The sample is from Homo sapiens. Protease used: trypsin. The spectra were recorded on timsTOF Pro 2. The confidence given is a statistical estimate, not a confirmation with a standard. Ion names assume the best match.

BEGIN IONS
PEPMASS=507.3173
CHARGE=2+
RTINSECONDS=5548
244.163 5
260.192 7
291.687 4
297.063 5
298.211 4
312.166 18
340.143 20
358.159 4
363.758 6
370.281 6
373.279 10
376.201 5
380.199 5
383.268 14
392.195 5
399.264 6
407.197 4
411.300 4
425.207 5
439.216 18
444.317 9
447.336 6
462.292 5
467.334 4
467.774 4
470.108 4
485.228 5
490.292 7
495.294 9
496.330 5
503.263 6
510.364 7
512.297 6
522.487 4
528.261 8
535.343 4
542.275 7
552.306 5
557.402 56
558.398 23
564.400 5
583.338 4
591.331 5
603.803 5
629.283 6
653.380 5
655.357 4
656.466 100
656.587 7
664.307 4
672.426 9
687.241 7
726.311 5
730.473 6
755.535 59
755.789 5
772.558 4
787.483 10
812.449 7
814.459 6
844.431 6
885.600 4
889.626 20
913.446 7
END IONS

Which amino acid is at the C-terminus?
It is lysine (K).

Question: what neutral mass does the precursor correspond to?
Taking the proton mass 1.00728 off the m/z and then multiplying by 2 gives 1012.620 Da.

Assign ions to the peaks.
y2 260.192 | internal LAL 298.211 | b3 358.159 | y3 373.279 | b4-H2O 439.216 | y4 444.317 | b5-H2O 552.306 | y5 557.402 | y6 656.466 | y7 755.535

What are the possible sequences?
#1 EEVVLALLK (0.99)

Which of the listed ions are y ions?
y2, y3, y4, y5, y6 and y7.

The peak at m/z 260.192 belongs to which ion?
Assignment for m/z 260.192: y2, i.e. the last 2 residues (LK), charge 1+.

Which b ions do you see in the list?
b3.